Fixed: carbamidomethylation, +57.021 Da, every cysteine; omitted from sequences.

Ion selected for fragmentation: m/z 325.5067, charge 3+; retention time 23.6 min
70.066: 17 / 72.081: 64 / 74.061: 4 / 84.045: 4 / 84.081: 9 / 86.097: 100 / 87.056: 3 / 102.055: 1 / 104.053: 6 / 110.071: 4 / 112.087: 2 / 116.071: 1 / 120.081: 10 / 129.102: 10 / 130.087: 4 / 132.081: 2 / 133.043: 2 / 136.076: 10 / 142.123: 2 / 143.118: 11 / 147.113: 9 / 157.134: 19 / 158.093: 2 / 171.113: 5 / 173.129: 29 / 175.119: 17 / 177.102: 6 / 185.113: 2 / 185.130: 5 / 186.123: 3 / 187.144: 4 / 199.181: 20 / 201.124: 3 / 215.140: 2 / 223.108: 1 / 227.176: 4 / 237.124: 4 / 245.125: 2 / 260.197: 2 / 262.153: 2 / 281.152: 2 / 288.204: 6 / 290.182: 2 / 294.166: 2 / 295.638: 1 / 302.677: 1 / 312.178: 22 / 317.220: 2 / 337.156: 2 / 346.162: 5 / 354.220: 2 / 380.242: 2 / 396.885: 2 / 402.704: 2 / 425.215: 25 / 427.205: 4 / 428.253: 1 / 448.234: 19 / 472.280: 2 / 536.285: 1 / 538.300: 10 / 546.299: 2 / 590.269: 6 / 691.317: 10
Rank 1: VALTYDHR (secure)
PTMs: none
Chemical formula: C43H67N13O13
Calculated mass: 973.4981 Da
Precursor mass error: +0.1 ppm
Intensity explained: 56%
Bond coverage: 6 of 7
Protein match: Dihydrolipoyllysine-residue succinyltransferase component of 2-oxoglutarate dehydrogenase complex, mitochondrial (Dlst, Q9D2G2)
Residues: 419-426
Organism: Mus musculus
Neutral mass: 973.498 Da
Cleavage: one end was not made by the enzyme
Peaks accounted for:
72.081	imm(V)
74.061	imm(T)
86.097	imm(L/I)
110.071	imm(H)
112.087	imm(R-17)
136.076	imm(Y)
143.118	a2
157.134	internal AL-28
158.093	y1-17
171.113	b2
175.119	y1
185.130	internal AL
187.144	internal LT-28
215.140	internal LT
294.166	y2-18
295.638	y4^2
312.178	y2
337.156	y5-18^2
346.162	y5^2
402.704	y6^2
427.205	y3
590.269	y4
691.317	y5

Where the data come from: The material is from Mus musculus. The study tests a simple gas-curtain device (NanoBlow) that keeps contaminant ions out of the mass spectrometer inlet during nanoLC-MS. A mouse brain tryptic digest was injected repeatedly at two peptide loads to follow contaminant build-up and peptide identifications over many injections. Recorded for this sample: material: brain tryptic digest; dose: 100 ng peptide injected. The proteins had been digested by trypsin. For these measurements the instrument was Q Exactive and fragmentation was done by HCD.